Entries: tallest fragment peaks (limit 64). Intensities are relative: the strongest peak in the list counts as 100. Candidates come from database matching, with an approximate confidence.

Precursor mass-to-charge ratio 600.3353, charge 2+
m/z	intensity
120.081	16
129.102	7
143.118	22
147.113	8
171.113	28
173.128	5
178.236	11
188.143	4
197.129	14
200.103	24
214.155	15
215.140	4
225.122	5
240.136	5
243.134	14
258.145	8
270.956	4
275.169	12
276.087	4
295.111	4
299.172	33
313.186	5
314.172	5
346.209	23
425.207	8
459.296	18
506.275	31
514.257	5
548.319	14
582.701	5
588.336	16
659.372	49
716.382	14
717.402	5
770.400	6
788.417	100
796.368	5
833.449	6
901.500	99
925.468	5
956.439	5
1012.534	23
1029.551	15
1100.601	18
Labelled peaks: 147.113 [y1 +K]; 275.169 [y2 +Q]; 346.209 [y3 +A]; 459.296 [y4 +L]; 588.336 [y5 +E]; 659.372 [y6 +A]; 788.417 [y7 +E]; 901.500 [y8 +L]; 1029.551 [y9 +Q]; 1100.601 [y10 +A]; 171.113 [b2 +VA]; 299.172 [b3 +Q]; 129.102 [y1-H2O]; 258.145 [y2-NH3]; 770.400 [y7-H2O]; 1012.534 [y9-NH3]; 506.275 [y9-H2O++]; 143.118 [a2]; 200.103 [internal AQ]; 215.140 [internal LE-CO]; 225.122 [internal LE-H2O]; 243.134 [internal LE]; 313.186 [internal AQL]; 314.172 [internal LEA]
Matches:
1. VAQLEAELAQK | 99%
Modified residues: none | Molecular formula: C52H90N14O18 | Error: +0.2 ppm | Bonds covered: 10 of 10 | Measured neutral mass: 1198.656 Da | Order not shown by the fragments: none

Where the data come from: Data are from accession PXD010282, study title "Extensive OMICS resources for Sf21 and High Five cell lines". Organisms in this study: Spodoptera frugiperda and Trichoplusia ni. Sample conditions: strain: High Five; material: cells; extract: tryptic peptides, high pH reversed-phase prefractionated; method: MaxQuant Andromeda peak list, HCD FTMS. Digestion was done with trypsin. Fragment m/z values are singly charged equivalents where a charge could be assigned, and as recorded otherwise.